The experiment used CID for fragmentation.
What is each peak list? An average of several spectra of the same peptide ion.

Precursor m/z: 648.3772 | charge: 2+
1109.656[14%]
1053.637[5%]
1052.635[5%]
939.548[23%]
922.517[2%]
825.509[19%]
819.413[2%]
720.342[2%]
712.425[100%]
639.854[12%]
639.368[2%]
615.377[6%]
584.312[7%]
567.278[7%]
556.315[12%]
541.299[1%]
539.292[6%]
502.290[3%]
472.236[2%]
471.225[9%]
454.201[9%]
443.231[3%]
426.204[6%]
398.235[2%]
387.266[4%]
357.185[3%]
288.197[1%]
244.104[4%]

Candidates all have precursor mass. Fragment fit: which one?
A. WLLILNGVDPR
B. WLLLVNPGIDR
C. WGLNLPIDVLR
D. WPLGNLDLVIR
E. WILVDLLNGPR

Option C: WGLNLPIDVLR.

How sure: near certain, 99%
Peak annotations:
244.104 b(2)
288.197 y(2)
357.185 b(3)
387.266 y(3)
398.235 int. GLNL
443.231 a(4)
454.201 b(4)-NH3
471.225 b(4)
472.236 b(4) 13C
502.290 y(4)
556.315 a(5)
567.278 b(5)-NH3
584.312 b(5)
615.377 y(5)
639.368 precursor-H2O++
639.854 precursor-NH3++
712.425 y(6)
825.509 y(7)
922.517 y(8)-NH3
939.548 y(8)
1052.635 y(9)
1053.637 y(9) 13C
1109.656 y(10)